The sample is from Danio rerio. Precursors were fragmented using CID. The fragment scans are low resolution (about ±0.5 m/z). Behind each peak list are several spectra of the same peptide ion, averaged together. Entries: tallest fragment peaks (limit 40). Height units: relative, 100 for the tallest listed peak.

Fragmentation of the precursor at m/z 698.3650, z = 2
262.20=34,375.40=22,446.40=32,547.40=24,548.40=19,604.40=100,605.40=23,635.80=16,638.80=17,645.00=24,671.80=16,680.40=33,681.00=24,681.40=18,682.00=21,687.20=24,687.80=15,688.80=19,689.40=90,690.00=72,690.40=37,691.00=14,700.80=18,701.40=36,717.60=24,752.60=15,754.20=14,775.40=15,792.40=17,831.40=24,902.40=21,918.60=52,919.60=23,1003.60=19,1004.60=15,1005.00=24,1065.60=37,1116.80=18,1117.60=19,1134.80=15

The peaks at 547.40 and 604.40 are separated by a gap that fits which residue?
That is a gap of 57.00, so it matches glycine (G) (residue mass 57.02).

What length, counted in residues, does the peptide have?
14 residues.

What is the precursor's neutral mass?
The expression (m/z − 1.00728) × 2 evaluates to 1394.715 Da.

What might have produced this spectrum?
TSAAFSNLGTAISR [high, 99%]

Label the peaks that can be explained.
{"262.20": "y2", "375.40": "y3", "446.40": "y4", "547.40": "y5", "604.40": "y6", "717.60": "y7", "918.60": "y9", "1065.60": "y10", "792.40": "b8", "1134.80": "b12", "775.40": "b8-NH3", "1003.60": "b11-H2O", "1117.60": "b12-NH3", "831.40": "y8 or b9-H2O", "689.40": "parent-H2O^2", "605.40": "y6 isotope", "919.60": "y9 isotope", "1004.60": "b11-H2O isotope"}

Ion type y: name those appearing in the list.
y2, y3, y4, y5, y6, y7, y9 and y10.

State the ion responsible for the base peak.
The identity of the m/z 604.40 peak is y6: the last 6 residues (GTAISR), charge 1+.